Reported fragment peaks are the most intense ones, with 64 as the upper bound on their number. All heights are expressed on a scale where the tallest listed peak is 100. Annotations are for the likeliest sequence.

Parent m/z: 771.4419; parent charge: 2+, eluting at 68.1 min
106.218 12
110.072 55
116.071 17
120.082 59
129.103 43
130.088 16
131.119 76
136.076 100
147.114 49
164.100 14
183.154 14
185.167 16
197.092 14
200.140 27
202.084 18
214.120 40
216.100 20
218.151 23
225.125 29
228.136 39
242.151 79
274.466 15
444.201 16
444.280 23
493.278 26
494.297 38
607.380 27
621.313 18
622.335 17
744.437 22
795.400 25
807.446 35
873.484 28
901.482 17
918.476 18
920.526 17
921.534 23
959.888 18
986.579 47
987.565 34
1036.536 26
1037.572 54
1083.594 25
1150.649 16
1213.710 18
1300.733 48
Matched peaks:
mz,ion
147.114,y1 +K
218.151,y2 +A
494.297,y4 +LY
607.380,y5 +L
744.437,y6 +H
873.484,y7 +E
986.579,y8 +L
1213.710,y10 +NI
1300.733,y11 +S
242.151,b2 +LQ
129.103,y1-H2O
130.088,y1-NH3
200.140,y2-H2O
225.125,b2-NH3
918.476,b8-NH3
202.084,internal SN
216.100,internal QS
228.136,internal NI
493.278,internal ILEH
110.072,imm H
136.076,imm Y
Call: LQSNILEHLLYAK
Posterior probability: 99%
Modified residues: none
Theoretical neutral mass: 1540.8613 Da
Protein match: Mitochondrial RNA-splicing protein MRS1 (MRS1, P07266)
Neutral mass: 1540.869 Da

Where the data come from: Species: Saccharomyces cerevisiae. Experimental condition: material: mitochondria; genotype: wild type; method: Orbitrap Exploris 480, DDA positive mode. enzyme=trypsin. Frag. method: HCD.